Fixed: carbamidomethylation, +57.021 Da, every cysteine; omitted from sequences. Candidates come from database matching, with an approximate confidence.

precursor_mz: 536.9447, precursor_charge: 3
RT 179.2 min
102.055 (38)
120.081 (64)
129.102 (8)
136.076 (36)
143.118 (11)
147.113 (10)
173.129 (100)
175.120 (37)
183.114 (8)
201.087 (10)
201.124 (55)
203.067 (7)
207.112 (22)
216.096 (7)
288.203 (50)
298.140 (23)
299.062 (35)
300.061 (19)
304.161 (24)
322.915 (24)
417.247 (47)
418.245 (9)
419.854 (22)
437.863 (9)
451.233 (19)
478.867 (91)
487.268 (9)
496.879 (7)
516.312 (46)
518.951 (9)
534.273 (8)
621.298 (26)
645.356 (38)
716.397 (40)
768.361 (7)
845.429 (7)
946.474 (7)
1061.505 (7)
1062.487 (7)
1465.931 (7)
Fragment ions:
- y1, 175.12
- y2, 304.16
- y3, 417.25
- y4, 516.31
- y5, 645.36
- y6, 716.40
- y7, 845.43
- y8, 946.47
- y9, 1061.51
- b2, 201.12
- b2-H2O, 183.11
- a2, 173.13
- int. EA, 201.09
- Imm-E, 102.06
- Imm-F, 120.08
Call: SILSFDTEAEVLER
Estimated confidence: 99%
Modifications: none
Explained intensity: 52%

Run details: The sample comes from Homo sapiens. Conditions of this sample: material: colorectal tissue, microdissected cells (FFPE); clinical group: adenoma. MS/MS fragmentation: HCD.